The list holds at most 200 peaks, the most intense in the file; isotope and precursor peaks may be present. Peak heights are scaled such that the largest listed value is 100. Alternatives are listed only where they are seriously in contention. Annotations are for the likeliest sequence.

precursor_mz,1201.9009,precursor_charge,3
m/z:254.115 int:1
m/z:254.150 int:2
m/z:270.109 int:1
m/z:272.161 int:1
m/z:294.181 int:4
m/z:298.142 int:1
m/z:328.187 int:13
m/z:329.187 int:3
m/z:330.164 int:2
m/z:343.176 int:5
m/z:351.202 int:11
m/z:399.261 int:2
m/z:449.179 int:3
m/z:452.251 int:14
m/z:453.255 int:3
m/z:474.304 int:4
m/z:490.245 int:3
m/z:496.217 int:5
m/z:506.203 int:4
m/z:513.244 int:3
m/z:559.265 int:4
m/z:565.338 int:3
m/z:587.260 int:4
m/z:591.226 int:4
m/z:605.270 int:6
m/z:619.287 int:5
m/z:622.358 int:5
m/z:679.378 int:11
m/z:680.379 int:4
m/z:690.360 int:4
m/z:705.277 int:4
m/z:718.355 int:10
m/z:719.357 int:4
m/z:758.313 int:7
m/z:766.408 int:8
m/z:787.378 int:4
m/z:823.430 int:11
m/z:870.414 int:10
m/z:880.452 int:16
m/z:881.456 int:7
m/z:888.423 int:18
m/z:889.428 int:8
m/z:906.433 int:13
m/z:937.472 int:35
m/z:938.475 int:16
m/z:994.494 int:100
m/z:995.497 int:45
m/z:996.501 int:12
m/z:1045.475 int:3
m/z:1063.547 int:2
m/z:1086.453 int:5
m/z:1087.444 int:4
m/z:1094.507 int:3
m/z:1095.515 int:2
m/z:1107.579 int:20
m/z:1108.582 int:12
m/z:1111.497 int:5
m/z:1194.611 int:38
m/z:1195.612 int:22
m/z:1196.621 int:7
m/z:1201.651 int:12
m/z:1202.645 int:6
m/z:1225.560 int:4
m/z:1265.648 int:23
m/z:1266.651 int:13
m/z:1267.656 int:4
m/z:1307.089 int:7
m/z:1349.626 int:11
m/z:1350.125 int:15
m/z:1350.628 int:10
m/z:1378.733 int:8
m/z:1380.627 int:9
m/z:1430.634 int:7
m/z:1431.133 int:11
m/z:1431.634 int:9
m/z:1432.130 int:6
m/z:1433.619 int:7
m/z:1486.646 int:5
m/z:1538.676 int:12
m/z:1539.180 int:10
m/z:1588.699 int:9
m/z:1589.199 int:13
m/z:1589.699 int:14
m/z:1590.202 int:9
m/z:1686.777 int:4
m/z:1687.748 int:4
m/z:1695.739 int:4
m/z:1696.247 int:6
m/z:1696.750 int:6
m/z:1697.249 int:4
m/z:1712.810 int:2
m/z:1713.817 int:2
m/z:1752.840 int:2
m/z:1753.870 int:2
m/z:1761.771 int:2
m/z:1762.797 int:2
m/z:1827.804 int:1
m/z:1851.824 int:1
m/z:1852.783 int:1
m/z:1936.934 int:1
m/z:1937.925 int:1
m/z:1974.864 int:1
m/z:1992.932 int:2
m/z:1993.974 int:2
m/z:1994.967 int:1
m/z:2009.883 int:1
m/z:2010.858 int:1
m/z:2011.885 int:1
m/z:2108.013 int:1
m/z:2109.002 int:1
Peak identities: 254.15 = LAS-H2O internal, 272.16 = LAS internal, 294.18 = y2, 330.16 = SEL internal, 343.18 = b3, 351.20 = y3, 449.18 = WFD internal, 452.25 = y4, 453.26 = y4 isotope, 490.25 = b4, 506.20 = GWFD internal, 565.34 = y5, 587.26 = b5-H2O, 605.27 = b5, 622.36 = y6, 679.38 = y7, 680.38 = y7 isotope, 690.36 = a6, 718.36 = b6, 719.36 = b6 isotope, 766.41 = y8, 787.38 = b7-H2O, 823.43 = y9, 880.45 = y10, 881.46 = y10 isotope, 888.42 = b8-H2O, 889.43 = b8-H2O isotope, 906.43 = b8, 937.47 = y11, 938.48 = y11 isotope, 994.49 = y12, 995.50 = y12 isotope, 996.50 = y12 2nd isotope, 1107.58 = y13, 1108.58 = y13 isotope, 1194.61 = y14, 1195.61 = y14 isotope, 1196.62 = y14 2nd isotope, 1265.65 = y15, 1266.65 = y15 isotope, 1267.66 = y15 2nd isotope, 1349.63 = y30++, 1350.13 = y30++ isotope, 1350.63 = y30++ 2nd isotope, 1378.73 = y16, 1851.82 = b18, 1993.97 = y23, 1994.97 = y23 isotope, 2009.88 = b20, 2108.01 = y24, 2109.00 = y24 isotope
Peptide: VGWFDLSTPGSSFDNGPSSASELASLGGGGSGGLTGFK
ID confidence: 0.99
Mods: none; Formula: C158H235N41O56; Theoretical neutral mass: 3602.6801 Da; Share of listed intensity explained: 67%; Bond coverage: 24 of 37; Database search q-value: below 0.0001; From protein: Regulation of nuclear pre-mRNA domain-containing protein 2 (Rprd2, Q6NXI6); Order taken from the database: V1-W3, S7-T8, P9-D14, G16-S18, S19-A20, S21-E22, F37-K38

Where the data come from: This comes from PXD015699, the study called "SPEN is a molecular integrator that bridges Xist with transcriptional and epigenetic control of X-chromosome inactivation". This one is from Mus musculus. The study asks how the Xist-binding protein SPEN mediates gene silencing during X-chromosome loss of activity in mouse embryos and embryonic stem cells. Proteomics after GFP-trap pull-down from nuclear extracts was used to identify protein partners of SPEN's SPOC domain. Conditions of this sample: material: nuclear extract; extract: GFP-trap immunoprecipitate. Enzymatic digestion was performed using trypsin. The spectra come from Q Exactive HF-X, and fragmentation was by HCD.